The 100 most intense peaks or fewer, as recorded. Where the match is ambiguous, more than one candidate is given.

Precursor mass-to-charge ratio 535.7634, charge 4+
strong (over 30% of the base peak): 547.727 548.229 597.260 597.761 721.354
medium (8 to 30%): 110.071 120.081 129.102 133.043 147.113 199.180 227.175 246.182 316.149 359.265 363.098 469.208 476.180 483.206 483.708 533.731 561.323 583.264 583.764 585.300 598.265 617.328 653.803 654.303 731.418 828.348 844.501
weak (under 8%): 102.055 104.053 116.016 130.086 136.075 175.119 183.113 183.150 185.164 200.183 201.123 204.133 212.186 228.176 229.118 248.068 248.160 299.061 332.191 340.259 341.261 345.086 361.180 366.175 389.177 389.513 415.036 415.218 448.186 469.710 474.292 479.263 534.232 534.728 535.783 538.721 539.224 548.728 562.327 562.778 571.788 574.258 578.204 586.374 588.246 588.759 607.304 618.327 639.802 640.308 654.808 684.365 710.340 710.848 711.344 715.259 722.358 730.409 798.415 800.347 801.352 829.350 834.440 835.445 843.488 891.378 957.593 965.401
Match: C[+39.9949]YRDHLHEVLLC[+57.0215]SDLVK
Match confidence: favoured, 70%
Ions assigned: 147.113 is y1, 246.182 is y2, 359.265 is y3, 474.292 is y4, 561.323 is y5, 721.354 is y6, 361.180 is y6++, 834.440 is y7, 578.204 is b4, 715.259 is b5, 828.348 is b6, 965.401 is b7, 483.206 is b7++, 547.727 is b8++, 597.260 is b9++, 653.803 is b10++, 710.340 is b11++, 129.102 is y1-H2O, 130.086 is y1-NH3, 538.721 is b8-H2O++, 116.016 is a1, 800.347 is a6, 199.180 is internal LL-CO, 201.123 is internal EV-CO, 227.175 is internal LL, 229.118 is internal EV, 248.068 is internal C[+57.0215]S, 316.149 is internal SDL, 345.086 is internal C[+57.0215]SD-H2O, 363.098 is internal C[+57.0215]SD, 366.175 is internal DHL, 415.218 is internal SDLV, 476.180 is internal LC[+57.0215]SD, 479.263 is internal LHEV, 102.055 is imm E, 110.071 is imm H, 133.043 is imm C(cam), 136.075 is imm Y, 200.183 is internal LL-CO 13C, 228.176 is internal LL 13C, 483.708 is b7++ 13C, 539.224 is b8-H2O++ 13C, 548.229 is b8++ 13C, 548.728 is b8++ 13C2, 562.327 is y5 13C, 597.761 is b9++ 13C, 598.265 is b9++ 13C2, 654.303 is b10++ 13C, 654.808 is b10++ 13C2, 710.848 is b11++ 13C, 711.344 is b11++ 13C2, 722.358 is y6 13C, 801.352 is a6 13C, 829.350 is b6 13C, 835.445 is y7 13C

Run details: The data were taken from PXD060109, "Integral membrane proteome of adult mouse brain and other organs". The analysed material came from Mus musculus. Sample conditions: genotype: wild type; material: bladder; extract: integral membrane fraction (carbonate-extracted); time: adult. The digesting enzyme was trypsin.